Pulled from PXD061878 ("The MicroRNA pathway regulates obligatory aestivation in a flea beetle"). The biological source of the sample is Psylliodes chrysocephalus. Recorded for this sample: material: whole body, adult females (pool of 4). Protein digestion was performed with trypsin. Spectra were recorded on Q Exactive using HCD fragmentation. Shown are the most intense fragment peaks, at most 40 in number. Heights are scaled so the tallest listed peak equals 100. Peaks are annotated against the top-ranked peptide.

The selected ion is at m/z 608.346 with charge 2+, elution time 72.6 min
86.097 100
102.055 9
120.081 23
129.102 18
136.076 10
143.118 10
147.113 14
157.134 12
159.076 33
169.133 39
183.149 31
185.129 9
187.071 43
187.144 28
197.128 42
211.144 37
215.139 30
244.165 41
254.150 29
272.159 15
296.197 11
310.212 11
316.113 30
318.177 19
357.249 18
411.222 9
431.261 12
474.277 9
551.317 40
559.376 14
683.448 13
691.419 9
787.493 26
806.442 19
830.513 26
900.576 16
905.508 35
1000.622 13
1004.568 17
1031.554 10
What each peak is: 147.113 is y1 +K; 559.376 is y5; 787.493 is y7 +DL; 900.576 is y8 +I; 187.071 is b2 +DA; 316.113 is b3 +E; 129.102 is y1-H2O; 159.076 is a2; 86.097 is Imm-L/I; 102.055 is Imm-E
First choice: DAEIDLSLVIK (0.99)
Modified residues: none
Monoisotopic mass: 1214.6758 Da
Share of listed intensity explained: 33%
Cleavages seen: 5 of 10
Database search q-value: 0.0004
Source protein: Eukaryotic translation initiation factor 3 subunit C (PSYICH_LOCUS3483, A0A9P0CEL0)
Organism: Psylliodes chrysocephalus
Measured neutral mass: 1214.677 Da
Apparently also in the isolation window: LPVVDFILNGK, 2+, precursor 607.86. Ions: 211.144 is b2; 310.212 is b3; 318.177 is y3; 431.261 is y4; 806.442 is y7; 905.508 is y8